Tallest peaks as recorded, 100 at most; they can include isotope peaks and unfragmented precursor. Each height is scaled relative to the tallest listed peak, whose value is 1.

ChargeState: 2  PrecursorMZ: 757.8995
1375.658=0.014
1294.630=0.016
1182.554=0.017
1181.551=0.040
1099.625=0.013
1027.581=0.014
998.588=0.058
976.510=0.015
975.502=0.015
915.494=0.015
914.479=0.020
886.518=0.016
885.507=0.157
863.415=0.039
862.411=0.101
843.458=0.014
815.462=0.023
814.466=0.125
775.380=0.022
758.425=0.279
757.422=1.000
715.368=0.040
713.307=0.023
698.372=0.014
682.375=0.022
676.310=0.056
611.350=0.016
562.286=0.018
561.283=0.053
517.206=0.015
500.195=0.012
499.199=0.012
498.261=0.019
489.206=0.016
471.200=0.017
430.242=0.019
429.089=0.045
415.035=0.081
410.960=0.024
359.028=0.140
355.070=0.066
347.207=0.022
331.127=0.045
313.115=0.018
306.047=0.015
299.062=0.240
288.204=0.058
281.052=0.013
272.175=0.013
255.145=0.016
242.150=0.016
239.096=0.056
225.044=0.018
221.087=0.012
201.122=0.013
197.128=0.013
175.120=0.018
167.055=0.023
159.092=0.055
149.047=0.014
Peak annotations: y8+ = 814.466, y9+ = 885.507, y10+ = 998.588, b3+ = 331.127, b4+ = 517.206, b3-H2O+ = 313.115, b4-H2O+ = 499.199, b11-NH3+ = 1181.551, b12-NH3+ = 1294.630, internal PDATL = 498.261, imm(W) = 159.092, y8+ 13C = 815.462, y9+ 13C = 886.518, b11-NH3+ 13C = 1182.554
Assignment: ESNWIAPDATLIGK (strong, 90%)
Theoretical neutral mass: 1513.7777 Da
Intensity explained: 18%
Backbone bonds with an ion: 4 of 13
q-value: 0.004
Source protein: Ferripyochelin-binding protein, hypothetical (BruAb1_1263, Q57CN3)

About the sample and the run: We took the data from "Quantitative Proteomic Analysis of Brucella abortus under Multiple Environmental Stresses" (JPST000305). Origin (species): Brucella abortus. The sample: strain: 104-M; material: cells. Digestion was done with trypsin. The measurements were made on Q Exactive.